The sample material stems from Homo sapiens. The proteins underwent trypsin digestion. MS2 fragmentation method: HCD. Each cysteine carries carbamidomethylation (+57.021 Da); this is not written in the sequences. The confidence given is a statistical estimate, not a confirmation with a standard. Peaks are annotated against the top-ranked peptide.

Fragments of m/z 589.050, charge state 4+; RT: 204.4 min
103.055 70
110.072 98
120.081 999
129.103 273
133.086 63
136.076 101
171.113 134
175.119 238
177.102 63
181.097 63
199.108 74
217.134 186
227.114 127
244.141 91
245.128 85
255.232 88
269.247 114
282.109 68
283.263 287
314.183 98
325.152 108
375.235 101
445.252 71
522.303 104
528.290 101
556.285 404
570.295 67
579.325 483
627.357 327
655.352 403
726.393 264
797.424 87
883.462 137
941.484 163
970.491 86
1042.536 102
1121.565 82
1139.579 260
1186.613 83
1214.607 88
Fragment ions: 175.119 = y1, 375.235 = y3, 522.303 = y4, 579.325 = y5, 726.393 = y6, 797.424 = y7, 941.484 = y9, 1042.536 = y10, 1139.579 = y11, 570.295 = y11 2+, 244.141 = b2, 556.285 = b5, 655.352 = b6, 883.462 = b8, 970.491 = b9, 1214.607 = b11, 1121.565 = y11-H2O, 227.114 = b2-NH3, 528.290 = a5, 627.357 = a6, 1186.613 = a11, 171.113 = internal PT-CO, 181.097 = internal PT-H2O, 199.108 = internal PT, 217.134 = internal PF-CO, 245.128 = internal PF, 120.081 = imm(F)
Call: SRPSQVLDSPFPTGSAFGFSLR
Reliability: 90%
Formula: C106H161N29O32
Measured neutral mass: 2352.171 Da
Stretches of unproven order: S1-R2, P3-Q5, L7-D8, P10-F11, G14-S15, S20-L21